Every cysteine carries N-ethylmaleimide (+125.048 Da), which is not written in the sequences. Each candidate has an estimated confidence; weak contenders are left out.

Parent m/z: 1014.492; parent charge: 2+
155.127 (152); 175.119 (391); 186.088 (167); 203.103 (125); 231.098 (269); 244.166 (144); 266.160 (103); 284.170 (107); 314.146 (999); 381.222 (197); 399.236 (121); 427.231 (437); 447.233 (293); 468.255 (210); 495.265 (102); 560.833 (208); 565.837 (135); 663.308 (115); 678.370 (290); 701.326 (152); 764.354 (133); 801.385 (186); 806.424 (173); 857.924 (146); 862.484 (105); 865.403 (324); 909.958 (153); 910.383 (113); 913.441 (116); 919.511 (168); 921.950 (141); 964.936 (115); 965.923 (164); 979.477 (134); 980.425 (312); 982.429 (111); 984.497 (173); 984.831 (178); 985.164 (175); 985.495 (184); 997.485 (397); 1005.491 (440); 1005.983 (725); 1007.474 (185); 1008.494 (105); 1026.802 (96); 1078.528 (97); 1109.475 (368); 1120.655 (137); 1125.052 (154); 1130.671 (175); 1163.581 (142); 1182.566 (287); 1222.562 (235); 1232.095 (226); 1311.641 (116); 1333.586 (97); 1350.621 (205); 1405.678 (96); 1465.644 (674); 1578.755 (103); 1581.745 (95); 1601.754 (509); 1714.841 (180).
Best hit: ANQIK(+8)DQIEDTTSEYEK(+8)
Est. probability: 0.99
Elemental formula: C72[13C]12H134N18[15N]4O35
Bonds covered: 14 of 16
Neutral mass: 2026.969 Da
Residues the ladder does not order: A1-N2, S13-E14
What each peak is:
m/z 155.127: y1
m/z 284.170: y2
m/z 447.233: y3
m/z 663.308: y5
m/z 764.354: y6
m/z 865.403: y7
m/z 980.425: y8
m/z 1109.475: y9
m/z 1222.562: y10
m/z 1350.621: y11
m/z 1465.644: y12
m/z 1601.754: y13
m/z 801.385: y13(2+)
m/z 1714.841: y14
m/z 857.924: y14(2+)
m/z 921.950: y15(2+)
m/z 186.088: b2
m/z 314.146: b3
m/z 427.231: b4
m/z 678.370: b6
m/z 806.424: b7
m/z 919.511: b8
m/z 1163.581: b10
m/z 1581.745: b14
m/z 266.160: y2-H2O
m/z 1333.586: y11-NH3
m/z 913.441: y15-NH3(2+)
m/z 399.236: a4
m/z 1005.491: precursor-H2O(2+)
m/z 1005.983: precursor-NH3(2+)
m/z 203.103: int. TT

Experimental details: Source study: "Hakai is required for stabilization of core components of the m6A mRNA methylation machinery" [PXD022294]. Sample: Drosophila melanogaster. Peptides were produced with trypsin as the protease. Data were collected with HCD fragmentation on Q Exactive Plus.